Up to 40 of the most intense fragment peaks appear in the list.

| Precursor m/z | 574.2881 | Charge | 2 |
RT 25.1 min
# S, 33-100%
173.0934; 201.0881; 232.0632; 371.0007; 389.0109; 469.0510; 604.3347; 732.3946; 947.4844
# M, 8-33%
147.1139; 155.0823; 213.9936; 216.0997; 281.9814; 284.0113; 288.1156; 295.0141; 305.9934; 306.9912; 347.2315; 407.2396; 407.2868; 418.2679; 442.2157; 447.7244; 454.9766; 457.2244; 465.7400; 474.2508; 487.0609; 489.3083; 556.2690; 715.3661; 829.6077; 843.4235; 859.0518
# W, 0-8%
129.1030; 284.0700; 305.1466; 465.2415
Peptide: AESQQDAASLK
Assignment confidence: confident, 99%
Molecular formula: C46H78N14O20; Calculated monoisotopic mass: 1146.5517 Da; Matched intensity: 57%; Organism: Homo sapiens; Neutral mass: 1146.562 Da; Order not fixed by the main ion series: A1-E2, S3-Q4, S9-L10
Interpreted peaks:
ion	m/z
y1-H2O	129.1030
y1	147.1139
a2	173.0934
b2	201.0881
SQ internal	216.0997
y3	347.2315
y4	418.2679
y9-H2O^2	465.2415
y9^2	474.2508
y5	489.3083
y6	604.3347
y7-NH3	715.3661
y7	732.3946
y8-NH3	843.4235
y9	947.4844

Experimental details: Source organism: Homo sapiens. Proteolytic enzyme: trypsin. Fragmentation was carried out by HCD.